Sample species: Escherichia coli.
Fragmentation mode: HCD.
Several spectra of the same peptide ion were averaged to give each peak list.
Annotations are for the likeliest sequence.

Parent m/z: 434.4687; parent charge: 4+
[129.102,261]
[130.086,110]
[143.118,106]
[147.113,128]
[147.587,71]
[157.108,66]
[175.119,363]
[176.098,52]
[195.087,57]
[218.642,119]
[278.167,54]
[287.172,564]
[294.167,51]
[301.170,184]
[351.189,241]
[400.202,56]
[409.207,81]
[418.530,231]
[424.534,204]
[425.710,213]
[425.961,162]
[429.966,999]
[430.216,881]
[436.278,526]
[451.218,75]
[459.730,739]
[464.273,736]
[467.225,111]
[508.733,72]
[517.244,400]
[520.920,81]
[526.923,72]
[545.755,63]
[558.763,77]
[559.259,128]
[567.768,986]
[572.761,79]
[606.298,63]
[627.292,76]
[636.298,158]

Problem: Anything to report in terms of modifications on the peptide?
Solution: No modifications to list.

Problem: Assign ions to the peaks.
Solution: {"175.119": "y1", "467.225": "y3", "459.730": "y7²⁺", "517.244": "y8²⁺", "567.768": "y9²⁺", "636.298": "y10²⁺", "424.534": "y10³⁺", "526.923": "y13³⁺", "294.167": "b2", "147.587": "b2²⁺", "351.189": "b3", "176.098": "b3²⁺", "464.273": "b4", "301.170": "b5²⁺", "409.207": "b7²⁺", "520.920": "b13³⁺", "157.108": "y1-H2O", "606.298": "y4-NH3", "451.218": "y7-NH3²⁺", "508.733": "y8-NH3²⁺", "558.763": "y9-H2O²⁺", "559.259": "y9-NH3²⁺", "627.292": "y10-H2O²⁺", "400.202": "b7-H2O²⁺", "436.278": "a4", "429.966": "parent-H2O⁴⁺", "430.216": "parent-NH3⁴⁺", "195.087": "HG internal"}

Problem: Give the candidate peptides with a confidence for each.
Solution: RHGLHTDASHRYER
Confidence: 0.99
Other candidates: none close

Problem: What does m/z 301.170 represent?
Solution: At m/z 301.170: b5²⁺, corresponding to the first 5 residues (RHGLH), charge 2+.

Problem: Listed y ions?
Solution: y1, y3, y7, y8, y9, y10 and y13.

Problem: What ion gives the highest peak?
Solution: At m/z 429.966: parent-H2O⁴⁺, corresponding to the whole peptide after loss of water.

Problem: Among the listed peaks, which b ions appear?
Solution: b2, b3, b4, b5, b7 and b13.